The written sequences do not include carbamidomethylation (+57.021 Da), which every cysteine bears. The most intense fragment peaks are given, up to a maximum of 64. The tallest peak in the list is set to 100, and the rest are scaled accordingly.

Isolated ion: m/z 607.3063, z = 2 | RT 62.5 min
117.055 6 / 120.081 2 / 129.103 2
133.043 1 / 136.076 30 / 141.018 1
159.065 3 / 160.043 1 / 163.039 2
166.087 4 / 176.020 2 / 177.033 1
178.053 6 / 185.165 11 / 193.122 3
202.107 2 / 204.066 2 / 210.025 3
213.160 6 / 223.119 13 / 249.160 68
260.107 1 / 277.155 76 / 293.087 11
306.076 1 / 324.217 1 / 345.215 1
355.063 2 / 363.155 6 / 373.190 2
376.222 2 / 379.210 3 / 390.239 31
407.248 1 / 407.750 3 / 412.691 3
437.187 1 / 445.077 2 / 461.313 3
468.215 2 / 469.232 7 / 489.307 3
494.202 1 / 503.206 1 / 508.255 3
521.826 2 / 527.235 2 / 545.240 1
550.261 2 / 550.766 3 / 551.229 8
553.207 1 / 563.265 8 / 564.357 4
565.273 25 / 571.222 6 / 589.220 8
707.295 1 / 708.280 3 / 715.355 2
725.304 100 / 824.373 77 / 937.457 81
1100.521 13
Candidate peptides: {"LYLVCGERGF": "99%"}
Modifications: only the fixed ones
Monoisotopic mass: 1212.5961 Da
Measured neutral mass: 1212.598 Da
Residues whose order the peaks leave open: R8-G9
Annotated peaks: 166.087 y1 | 379.210 y3 | 508.255 y4 | 565.273 y5 | 725.304 y6 | 363.155 y6 2+ | 824.373 y7 | 412.691 y7 2+ | 937.457 y8 | 469.232 y8 2+ | 1100.521 y9 | 550.766 y9 2+ | 277.155 b2 | 390.239 b3 | 489.307 b4 | 707.295 y6-H2O | 708.280 y6-NH3 | 249.160 a2 | 461.313 a4 | 185.165 int(LV-CO) | 213.160 int(LV) | 260.107 int(VC) | 373.190 int(LVC) | 376.222 int(YLV) | 503.206 int(CGER) | 120.081 immonium F | 133.043 immonium C(cam) | 136.076 immonium Y

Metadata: The sample comes from Homo sapiens. The analysis was done without digesting the sample with a protease. Which instrument? Orbitrap Exploris 480.